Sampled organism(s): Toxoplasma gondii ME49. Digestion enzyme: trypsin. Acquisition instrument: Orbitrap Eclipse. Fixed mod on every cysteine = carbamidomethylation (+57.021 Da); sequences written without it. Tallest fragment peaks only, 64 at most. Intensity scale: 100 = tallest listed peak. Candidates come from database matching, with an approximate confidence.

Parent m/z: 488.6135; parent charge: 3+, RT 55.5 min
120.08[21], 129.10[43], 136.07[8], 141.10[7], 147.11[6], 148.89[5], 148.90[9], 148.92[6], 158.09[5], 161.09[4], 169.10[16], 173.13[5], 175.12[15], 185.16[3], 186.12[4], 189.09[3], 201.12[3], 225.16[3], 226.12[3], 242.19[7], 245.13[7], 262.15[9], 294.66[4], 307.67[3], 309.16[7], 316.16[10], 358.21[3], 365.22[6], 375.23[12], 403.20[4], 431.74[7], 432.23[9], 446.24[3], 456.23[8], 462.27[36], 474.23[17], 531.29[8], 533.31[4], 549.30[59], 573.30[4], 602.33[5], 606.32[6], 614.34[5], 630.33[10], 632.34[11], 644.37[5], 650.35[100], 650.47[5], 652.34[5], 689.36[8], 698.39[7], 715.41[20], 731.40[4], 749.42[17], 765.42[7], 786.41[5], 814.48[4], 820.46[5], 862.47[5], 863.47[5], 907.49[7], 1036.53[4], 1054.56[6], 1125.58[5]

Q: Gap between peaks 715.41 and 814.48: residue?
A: The gap amounts to 99.07; the matching residue is valine (V) at residue mass 99.07.

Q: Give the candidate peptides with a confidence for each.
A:
1) LKPAFSAVTSSLSR 98%

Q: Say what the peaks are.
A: 120.08: Imm-F; 141.10: internal PA-CO; 158.09: y1-NH3+; 161.09: internal TS-CO; 169.10: internal PA; 173.13: internal VT-CO; 175.12: y1+; 189.09: internal TS; 201.12: internal VT; 225.16: b2-NH3+; 242.19: b2+; 245.13: y2-NH3+; 262.15: y2+; 316.16: internal PAF; 358.21: b7++; 375.23: y3+; 403.20: internal PAFS; 462.27: y4+; 474.23: internal PAFSA; 531.29: y5-H2O+; 549.30: y5+; 573.30: internal PAFSAV; 632.34: y6-H2O+; 644.37: b6+; 650.35: y6+; 698.39: b7-NH3+; 715.41: b7+; 731.40: y7-H2O+; 749.42: y7+; 814.48: b8+; 820.46: y8+; 907.49: y9+; 1036.53: y10-H2O+; 1054.56: y10+; 1125.58: y11+

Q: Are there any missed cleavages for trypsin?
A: No, none.